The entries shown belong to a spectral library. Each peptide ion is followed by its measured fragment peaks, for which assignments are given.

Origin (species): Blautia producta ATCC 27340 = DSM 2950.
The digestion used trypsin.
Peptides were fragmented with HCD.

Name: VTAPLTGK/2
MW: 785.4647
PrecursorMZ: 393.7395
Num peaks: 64
102.0547 8
110.0709 7
111.0913 5
115.0858 3
116.0702 3
120.0803 9
128.1064 30
129.1016 22 y1-18
130.0494 5
130.0854 7 y1-17
136.0748 3
138.0908 7
141.1013 7 int. AP-28
145.0962 6 int. TA-28
147.1121 17 y1
155.0805 3 int. TA-18
155.1167 7
157.1330 5
169.0963 6 int. AP
171.0762 3
173.0926 4 int. TA
173.1275 55 a2
175.1177 5
183.1120 43 b2-18
183.1480 8 int. PL-28
195.0751 3
199.1063 4
201.1225 20 b2
204.1333 13 y2
209.1249 3
211.1432 8 int. PL
213.1213 3
215.1379 3 int. LT
217.1170 9
244.1651 5 a3
249.5634 3
254.1481 10 b3-18
258.1625 25 y5^2
287.1695 4 y3-18
292.1414 3
293.6806 3 y6^2
294.1790 6 int. PLT-18
296.1584 3
305.1473 5
305.1799 48 y3
312.1903 12 int. PLT
318.9408 3
327.6596 5
328.6520 3
363.1779 4
369.2094 5 b4
383.2275 8 int. TAPL
387.2245 4
388.6613 3
418.2643 9 y4
466.2679 4
488.2859 4
497.3047 13 y5-18
515.3162 100 y5
568.3398 7 y6-18
586.3541 66 y6
669.3923 5 y7-18
687.4002 54 y7
697.3820 6
Estimated probability: 0.99